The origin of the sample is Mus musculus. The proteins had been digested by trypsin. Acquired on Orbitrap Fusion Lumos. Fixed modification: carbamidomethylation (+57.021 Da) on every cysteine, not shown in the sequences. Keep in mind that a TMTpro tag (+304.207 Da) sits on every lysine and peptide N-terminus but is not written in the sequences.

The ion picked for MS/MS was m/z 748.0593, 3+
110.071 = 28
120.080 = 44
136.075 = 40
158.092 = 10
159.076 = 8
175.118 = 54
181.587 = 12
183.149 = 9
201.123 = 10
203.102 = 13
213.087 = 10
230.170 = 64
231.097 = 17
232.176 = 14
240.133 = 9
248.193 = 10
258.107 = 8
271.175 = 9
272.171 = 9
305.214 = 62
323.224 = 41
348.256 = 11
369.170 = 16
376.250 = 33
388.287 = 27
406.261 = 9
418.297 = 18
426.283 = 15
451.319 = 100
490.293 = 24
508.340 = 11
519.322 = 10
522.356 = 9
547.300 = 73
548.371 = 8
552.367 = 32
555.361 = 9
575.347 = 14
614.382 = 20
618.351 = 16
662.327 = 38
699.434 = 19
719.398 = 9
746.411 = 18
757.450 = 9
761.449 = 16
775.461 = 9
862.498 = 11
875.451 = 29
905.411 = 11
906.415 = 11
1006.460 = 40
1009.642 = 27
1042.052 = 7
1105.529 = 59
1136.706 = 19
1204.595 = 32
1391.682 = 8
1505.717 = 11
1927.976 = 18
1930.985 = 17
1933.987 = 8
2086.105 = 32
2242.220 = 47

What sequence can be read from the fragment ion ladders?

A neutral mass of 2241.156 Da follows from the precursor at m/z 748.0593 with charge 3+.

y series, C-terminal end first, starting from the mass of water plus a proton (19.018):
y1 451.319: +432.301 = K(+304.21)
y2 552.367: +101.048 = T
y3 699.434: +147.067 = F
y4 862.498: +163.064 = Y
Last y -> MH+ (whole peptide): 1379.67 = a gap, left open

Take a proton (1.007) as the start and read the b series from the N-terminus:
b1 376.250: +375.243 = A with the terminal +304.21
b2 490.293: +114.043 = N
b3 618.351: +128.058 = Q
b4 746.411: +128.060 = Q
b5 875.451: +129.040 = E

Joining the ladders at b 875.451 and y 862.498: 505.22 = a gap, left open

From these steps alone: ANQQE[505.22]YFTK.

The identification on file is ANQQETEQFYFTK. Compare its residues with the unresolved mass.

505.22: TEQF, 505.217 by calculation
Whole peptide: calculated 2241.156 Da, measured 2241.156.

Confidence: high
Peak annotations:
  451.319 y1
  552.367 y2
  699.434 y3
  862.498 y4
  376.250 b1
  490.293 b2
  618.351 b3
  746.411 b4
  875.451 b5
  348.256 a1
  120.080 immonium F
  136.075 immonium Y
  305.214 whole tag
Likely co-fragmented peptide: KNWVVTGADDMQIR, charge 3, m/z 747.75; its peaks: y1 175.118, y4 547.300, y5 662.327, y8 905.411, y9 1006.460, y10 1105.529, b4 1136.706, y11 1204.595